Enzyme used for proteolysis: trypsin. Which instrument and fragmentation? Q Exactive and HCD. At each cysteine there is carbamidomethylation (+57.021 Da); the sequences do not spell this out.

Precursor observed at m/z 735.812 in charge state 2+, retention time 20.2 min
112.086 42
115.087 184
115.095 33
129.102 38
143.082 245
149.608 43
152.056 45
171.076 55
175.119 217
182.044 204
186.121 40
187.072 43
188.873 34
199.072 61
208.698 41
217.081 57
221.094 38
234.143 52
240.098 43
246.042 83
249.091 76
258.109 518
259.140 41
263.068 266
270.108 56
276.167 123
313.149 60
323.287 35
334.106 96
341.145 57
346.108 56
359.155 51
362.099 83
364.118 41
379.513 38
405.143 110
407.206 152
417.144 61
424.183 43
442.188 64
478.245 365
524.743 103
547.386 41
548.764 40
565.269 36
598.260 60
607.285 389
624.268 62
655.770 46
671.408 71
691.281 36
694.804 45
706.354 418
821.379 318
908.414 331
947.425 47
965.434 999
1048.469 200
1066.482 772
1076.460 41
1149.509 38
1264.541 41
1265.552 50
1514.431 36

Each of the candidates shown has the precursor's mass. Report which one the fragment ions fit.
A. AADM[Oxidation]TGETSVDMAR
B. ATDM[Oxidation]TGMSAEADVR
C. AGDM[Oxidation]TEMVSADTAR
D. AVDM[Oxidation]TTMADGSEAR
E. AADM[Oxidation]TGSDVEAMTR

AADM[Oxidation]TGSDVEAMTR, option E. Number of matched b and y ions: 7 for A, 1 for B, 1 for C, 1 for D and 13 for E.

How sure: 0.99
Peaks accounted for: 965.434 = y9 | 1066.482 = y10 | 258.109 = b3 | 706.354 = y6 | 607.285 = y5 | 478.245 = y4 | 908.414 = y8 | 821.379 = y7 | 263.068 = int(DM[Oxidation]) | 143.082 = b2 | 175.119 = y1 | 1048.469 = y10-H2O | 115.087 = a2 | 407.206 = y3 | 276.167 = y2 | 405.143 = b4 | 524.743 = y10-H2O 2+ | 334.106 = int(ADM[Oxidation]) | 249.091 = int(M[Oxidation]T) | 598.260 = y11-H2O 2+ | 341.145 = b4-CH4SO | 346.108 = int(DM[Oxidation]T-H2O) | 359.155 = int(GSDV) | 1265.552 = y12-CH4SO M+1 | 947.425 = y9-H2O | 655.770 = y12-H2O 2+ | 187.072 = int(AD) | 240.098 = b3-H2O | 112.086 = imm(R-NH3) | 364.118 = int(DM[Oxidation]T) | 259.140 = y2-NH3 | 1264.541 = y12-CH4SO | 221.094 = int(M[Oxidation]T-CO)